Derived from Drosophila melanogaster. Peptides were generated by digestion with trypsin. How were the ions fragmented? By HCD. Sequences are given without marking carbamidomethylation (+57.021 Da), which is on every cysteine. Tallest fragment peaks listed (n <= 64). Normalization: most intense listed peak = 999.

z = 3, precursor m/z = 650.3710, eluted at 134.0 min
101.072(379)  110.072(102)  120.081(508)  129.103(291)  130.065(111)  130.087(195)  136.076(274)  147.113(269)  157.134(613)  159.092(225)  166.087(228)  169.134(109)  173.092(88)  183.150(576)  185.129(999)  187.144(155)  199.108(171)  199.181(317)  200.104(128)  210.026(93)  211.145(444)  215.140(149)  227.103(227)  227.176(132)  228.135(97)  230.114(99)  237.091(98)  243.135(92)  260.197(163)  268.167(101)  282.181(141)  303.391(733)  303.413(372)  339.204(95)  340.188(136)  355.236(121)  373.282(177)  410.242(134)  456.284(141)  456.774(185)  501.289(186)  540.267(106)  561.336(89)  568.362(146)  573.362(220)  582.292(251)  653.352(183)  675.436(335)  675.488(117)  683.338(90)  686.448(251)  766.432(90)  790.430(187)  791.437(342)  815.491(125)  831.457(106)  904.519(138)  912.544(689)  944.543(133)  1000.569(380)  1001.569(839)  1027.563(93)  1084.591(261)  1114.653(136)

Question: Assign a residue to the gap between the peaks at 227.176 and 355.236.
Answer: Taking the difference yields 128.060, in agreement with glutamine (Q), residue mass 128.059.

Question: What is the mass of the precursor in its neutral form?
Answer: By the relation M = (m/z − 1.00728) × 3, M is 1948.091 Da.

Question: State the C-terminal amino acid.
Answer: K (lysine).

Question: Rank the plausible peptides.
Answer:
1) LLQTPLAQGDPELAELIK: 99%

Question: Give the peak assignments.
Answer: 912.544 -> y8, 101.072 -> imm. Q, 199.181 -> a2, 129.103 -> y1-H2O, 147.113 -> y1, 1084.591 -> y10, 582.292 -> int(PLAQGD), 686.448 -> y6, 573.362 -> y5, 130.087 -> y1-NH3, 456.774 -> y8^2, 653.352 -> int(PELAEL), 373.282 -> y3, 260.197 -> y2, 187.144 -> y3^2, 282.181 -> int(PLA), 456.284 -> b4, 904.519 -> b9-H2O, 340.188 -> int(PEL), 410.242 -> int(PLAQ), 227.176 -> b2, 815.491 -> y7, 355.236 -> b3, 540.267 -> int(PELAE), 1027.563 -> y9

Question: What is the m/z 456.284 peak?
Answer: At m/z 456.284: b4, corresponding to the first 4 residues (LLQT), charge 1+.